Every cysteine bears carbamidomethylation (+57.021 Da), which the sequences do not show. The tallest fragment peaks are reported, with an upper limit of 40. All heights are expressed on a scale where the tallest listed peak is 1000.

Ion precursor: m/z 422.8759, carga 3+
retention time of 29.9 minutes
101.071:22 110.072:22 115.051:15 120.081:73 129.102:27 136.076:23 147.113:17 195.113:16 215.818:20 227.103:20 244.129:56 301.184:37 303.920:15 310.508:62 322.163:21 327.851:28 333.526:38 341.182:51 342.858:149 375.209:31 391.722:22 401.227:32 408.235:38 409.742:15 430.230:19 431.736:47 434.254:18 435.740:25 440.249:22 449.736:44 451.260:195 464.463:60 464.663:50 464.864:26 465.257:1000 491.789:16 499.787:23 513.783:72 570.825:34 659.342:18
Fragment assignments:
y1 +K: 147.113
y1-H2O: 129.102
imm. Q: 101.071
imm. H: 110.072
imm. Y: 136.076
Top hit: LEHQYAQSYK
How sure: low, 60%
Close rivals: none in contention
Observed mass: 1265.606 Da

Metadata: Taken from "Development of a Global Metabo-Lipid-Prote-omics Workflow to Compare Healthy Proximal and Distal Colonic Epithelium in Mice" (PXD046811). The origin of the sample is Mus musculus. The sample: genotype: wild type; health: healthy. The protein sample was treated with trypsin for digestion. Precursors were fragmented using HCD; instrument: Q Exactive HF-X.